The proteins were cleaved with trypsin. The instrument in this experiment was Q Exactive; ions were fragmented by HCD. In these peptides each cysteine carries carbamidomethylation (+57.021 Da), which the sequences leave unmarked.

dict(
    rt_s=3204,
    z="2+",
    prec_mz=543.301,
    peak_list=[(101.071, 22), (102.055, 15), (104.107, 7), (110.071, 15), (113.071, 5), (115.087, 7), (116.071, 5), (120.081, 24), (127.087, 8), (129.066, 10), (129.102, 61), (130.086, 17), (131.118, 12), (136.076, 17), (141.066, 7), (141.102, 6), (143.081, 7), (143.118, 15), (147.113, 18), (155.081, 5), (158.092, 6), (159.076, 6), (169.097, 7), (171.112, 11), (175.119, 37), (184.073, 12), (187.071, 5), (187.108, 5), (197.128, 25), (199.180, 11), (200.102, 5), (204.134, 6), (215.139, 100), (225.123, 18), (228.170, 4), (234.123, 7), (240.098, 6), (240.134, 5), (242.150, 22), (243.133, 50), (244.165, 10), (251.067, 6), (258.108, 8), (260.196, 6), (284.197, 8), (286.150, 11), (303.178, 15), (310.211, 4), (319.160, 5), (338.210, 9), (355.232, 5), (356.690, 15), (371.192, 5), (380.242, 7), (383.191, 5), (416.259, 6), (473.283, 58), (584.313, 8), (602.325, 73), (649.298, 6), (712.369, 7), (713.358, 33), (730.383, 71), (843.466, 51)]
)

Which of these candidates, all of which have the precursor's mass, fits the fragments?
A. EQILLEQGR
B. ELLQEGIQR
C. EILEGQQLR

The answer is B. Tally of matched b and y ions: 4 for A, 8 for B and 5 for C.

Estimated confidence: almost certain, 99%
Explained peaks: 175.119 y1, 303.178 y2, 416.259 y3, 473.283 y4, 602.325 y5, 730.383 y6, 843.466 y7, 243.133 b2, 158.092 y1-NH3, 286.150 y2-NH3, 584.313 y5-H2O, 712.369 y6-H2O, 713.358 y6-NH3, 356.690 y6-H2O^2, 225.123 b2-H2O, 338.210 b3-H2O, 102.055 a1, 215.139 a2, 143.118 int. GI-CO, 159.076 int. EG-CO, 171.112 int. GI, 187.071 int. EG, 240.098 int. QE-H2O, 242.150 int. LQ, 258.108 int. QE, 355.232 int. LLQ, 371.192 int. LQE, 101.071 imm(Q)